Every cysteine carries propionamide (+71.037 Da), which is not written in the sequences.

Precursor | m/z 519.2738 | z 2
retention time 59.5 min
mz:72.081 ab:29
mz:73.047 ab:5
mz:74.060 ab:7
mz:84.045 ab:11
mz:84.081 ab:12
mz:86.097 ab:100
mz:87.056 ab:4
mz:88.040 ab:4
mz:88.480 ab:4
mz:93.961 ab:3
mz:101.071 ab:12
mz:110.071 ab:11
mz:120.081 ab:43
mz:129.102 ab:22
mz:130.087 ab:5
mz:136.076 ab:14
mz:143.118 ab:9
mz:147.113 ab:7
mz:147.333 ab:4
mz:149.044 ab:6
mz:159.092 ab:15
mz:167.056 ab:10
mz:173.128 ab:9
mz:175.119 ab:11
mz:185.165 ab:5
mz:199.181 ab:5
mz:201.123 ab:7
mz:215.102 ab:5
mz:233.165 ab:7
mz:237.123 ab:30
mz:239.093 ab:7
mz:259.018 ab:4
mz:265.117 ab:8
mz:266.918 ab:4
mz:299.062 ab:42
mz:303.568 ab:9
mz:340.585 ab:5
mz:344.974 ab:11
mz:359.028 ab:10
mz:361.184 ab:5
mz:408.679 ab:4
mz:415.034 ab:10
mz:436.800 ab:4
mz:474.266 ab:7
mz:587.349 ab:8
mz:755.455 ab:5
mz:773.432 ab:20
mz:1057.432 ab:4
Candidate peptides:
* TYWLLGER	99%
Modified residues: none | Calculated mass: 1036.5342 Da | Precursor error: -1.1 ppm | Bonds covered: 5 of 7 | Stretches of unproven order: T1-Y2, G6-E7
Matched peaks:
74.060  a1
84.045  immonium E-H2O
86.097  immonium L/I
136.076  immonium Y
159.092  immonium W
175.119  y1
237.123  a2
265.117  b2
361.184  y3
474.266  y4
587.349  y5
773.432  y6

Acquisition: The sample material stems from Bos taurus. Conditions of this sample: strain: German Holstein; material: kidney cortex and medulla; medium: total mixed ration, 15% crude protein. The peptides come from proteins digested with trypsin. Analysis was carried out on Q Exactive HF.